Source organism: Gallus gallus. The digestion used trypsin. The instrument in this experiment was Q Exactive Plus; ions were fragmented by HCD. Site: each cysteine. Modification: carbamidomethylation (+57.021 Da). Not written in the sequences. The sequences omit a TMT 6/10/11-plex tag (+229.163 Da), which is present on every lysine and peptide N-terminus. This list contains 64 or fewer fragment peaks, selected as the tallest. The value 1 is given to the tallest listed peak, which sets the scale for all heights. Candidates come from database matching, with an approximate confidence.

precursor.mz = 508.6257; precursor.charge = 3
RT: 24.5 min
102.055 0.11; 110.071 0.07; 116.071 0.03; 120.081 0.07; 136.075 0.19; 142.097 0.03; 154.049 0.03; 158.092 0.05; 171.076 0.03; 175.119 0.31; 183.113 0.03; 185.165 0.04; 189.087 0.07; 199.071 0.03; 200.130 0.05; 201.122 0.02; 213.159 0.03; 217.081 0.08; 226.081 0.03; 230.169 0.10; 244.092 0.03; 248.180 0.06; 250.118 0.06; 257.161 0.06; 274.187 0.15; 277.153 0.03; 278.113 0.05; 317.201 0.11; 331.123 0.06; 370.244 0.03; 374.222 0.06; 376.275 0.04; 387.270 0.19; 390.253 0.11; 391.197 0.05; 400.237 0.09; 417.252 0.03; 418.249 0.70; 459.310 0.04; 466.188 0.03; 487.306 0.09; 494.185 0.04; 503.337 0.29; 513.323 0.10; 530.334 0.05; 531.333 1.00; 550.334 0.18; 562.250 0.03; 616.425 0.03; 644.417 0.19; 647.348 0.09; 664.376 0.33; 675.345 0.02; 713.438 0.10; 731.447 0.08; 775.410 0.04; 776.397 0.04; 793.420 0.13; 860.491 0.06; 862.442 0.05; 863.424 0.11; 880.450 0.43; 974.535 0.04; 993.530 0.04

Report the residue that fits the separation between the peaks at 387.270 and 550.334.
Measured gap 163.064 versus residue mass 163.063: a match to tyrosine (Y).

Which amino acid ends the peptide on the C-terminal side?
The residue is arginine (R).

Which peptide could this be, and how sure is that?
STIISENYLVR (99%)

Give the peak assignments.
175.119 -> y1 | 274.187 -> y2 | 387.270 -> y3 | 550.334 -> y4 | 664.376 -> y5 | 793.420 -> y6 | 880.450 -> y7 | 993.530 -> y8 | 317.201 -> b1 | 418.249 -> b2 | 531.333 -> b3 | 644.417 -> b4 | 731.447 -> b5 | 860.491 -> b6 | 974.535 -> b7 | 158.092 -> y1-NH3 | 257.161 -> y2-NH3 | 370.244 -> y3-NH3 | 647.348 -> y5-NH3 | 775.410 -> y6-H2O | 776.397 -> y6-NH3 | 862.442 -> y7-H2O | 863.424 -> y7-NH3 | 400.237 -> b2-H2O | 513.323 -> b3-H2O | 713.438 -> b5-H2O | 390.253 -> a2 | 503.337 -> a3 | 616.425 -> a4 | 183.113 -> int IS-H2O | 185.165 -> int LV-CO | 189.087 -> int SE-CO | 199.071 -> int SE-H2O | 201.122 -> int IS | 213.159 -> int LV | 217.081 -> int SE | 226.081 -> int EN-H2O | 244.092 -> int EN | 250.118 -> int NY-CO | 277.153 -> int YL | 278.113 -> int NY | 331.123 -> int SEN | 391.197 -> int NYL | 494.185 -> int SENY | 102.055 -> E immonium | 136.075 -> Y immonium | 230.169 -> whole tag